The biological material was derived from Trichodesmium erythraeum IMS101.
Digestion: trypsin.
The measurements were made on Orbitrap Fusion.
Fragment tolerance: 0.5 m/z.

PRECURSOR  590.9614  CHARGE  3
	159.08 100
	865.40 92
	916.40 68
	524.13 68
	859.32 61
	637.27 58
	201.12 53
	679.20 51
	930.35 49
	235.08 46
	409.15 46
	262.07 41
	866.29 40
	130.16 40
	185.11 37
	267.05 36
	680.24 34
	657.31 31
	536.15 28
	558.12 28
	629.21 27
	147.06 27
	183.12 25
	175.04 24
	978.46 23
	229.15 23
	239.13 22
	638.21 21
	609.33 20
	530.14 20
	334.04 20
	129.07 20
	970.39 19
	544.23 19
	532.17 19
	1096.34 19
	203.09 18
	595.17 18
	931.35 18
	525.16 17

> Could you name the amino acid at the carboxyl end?
That is lysine (K).

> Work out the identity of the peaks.
147.06  y1
262.07  y2
409.15  y3
524.13  y4
637.27  y5
1096.34  y9
229.15  b2
129.07  y1-H2O
657.31  b6-H2O
201.12  a2
159.08  immonium W
525.16  y4 iso1
638.21  y5 iso1

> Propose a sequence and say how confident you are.
  EVLPHVSDAWIDFDK (confidence 99%)

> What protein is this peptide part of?
site-specific DNA-methyltransferase (adenine-specific) (Tery_4473, Q10WB4), residues 617 to 631.

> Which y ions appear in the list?
y1, y2, y3, y4, y5 and y9.

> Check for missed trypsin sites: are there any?
No, none.

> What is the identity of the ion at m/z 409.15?
That's y3 at m/z 409.15, in other words the last 3 residues (FDK), charge 1+.